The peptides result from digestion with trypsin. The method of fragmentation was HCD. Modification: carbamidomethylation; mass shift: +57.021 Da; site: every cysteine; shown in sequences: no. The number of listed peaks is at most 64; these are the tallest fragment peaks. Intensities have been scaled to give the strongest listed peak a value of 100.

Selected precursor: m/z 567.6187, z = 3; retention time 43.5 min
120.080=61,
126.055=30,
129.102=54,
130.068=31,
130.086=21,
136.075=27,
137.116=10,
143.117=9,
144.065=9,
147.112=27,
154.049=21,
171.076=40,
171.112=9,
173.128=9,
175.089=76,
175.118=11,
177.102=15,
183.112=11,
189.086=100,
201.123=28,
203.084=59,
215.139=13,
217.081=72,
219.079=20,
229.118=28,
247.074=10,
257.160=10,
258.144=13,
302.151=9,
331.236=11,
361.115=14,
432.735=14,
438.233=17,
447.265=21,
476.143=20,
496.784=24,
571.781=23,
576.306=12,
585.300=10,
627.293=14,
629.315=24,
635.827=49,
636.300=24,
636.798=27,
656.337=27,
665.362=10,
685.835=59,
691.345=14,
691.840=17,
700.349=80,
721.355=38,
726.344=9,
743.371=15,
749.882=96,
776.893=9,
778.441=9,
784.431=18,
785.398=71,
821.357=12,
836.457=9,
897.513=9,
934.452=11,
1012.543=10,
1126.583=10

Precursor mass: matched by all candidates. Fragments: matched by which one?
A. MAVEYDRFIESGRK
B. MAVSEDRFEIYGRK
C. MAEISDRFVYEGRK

The peptide is MAVEYDRFIESGRK (A). Count the b and y ions that match: 11 for A, 6 for B and 5 for C.

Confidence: 99%
What each peak is: 120.08 is immonium F | 129.10 is y1-H2O | 130.09 is y1-NH3 | 136.08 is immonium Y | 143.12 is internal AV-CO | 147.11 is y1 | 171.11 is internal AV | 175.09 is a2 | 201.12 is internal VE-CO | 203.08 is b2 | 229.12 is internal VE | 302.15 is b3 | 447.27 is y4 | 496.78 is y8++ | 576.31 is y5 | 635.83 is y10++ | 691.35 is y11-H2O++ | 691.84 is y11-NH3++ | 700.35 is y11++ | 749.88 is y12++ | 776.89 is y13-NH3++ | 785.40 is y13++ | 836.46 is y7
Probable co-eluting peptide: SEIDMNDIKAFYQK, 3+, precursor 567.94. Ions: 217.08 is b2 | 438.23 is y3 | 585.30 is y4 | 656.34 is y5 | 784.43 is y6 | 897.51 is y7 | 1012.54 is y8 | 1126.58 is y9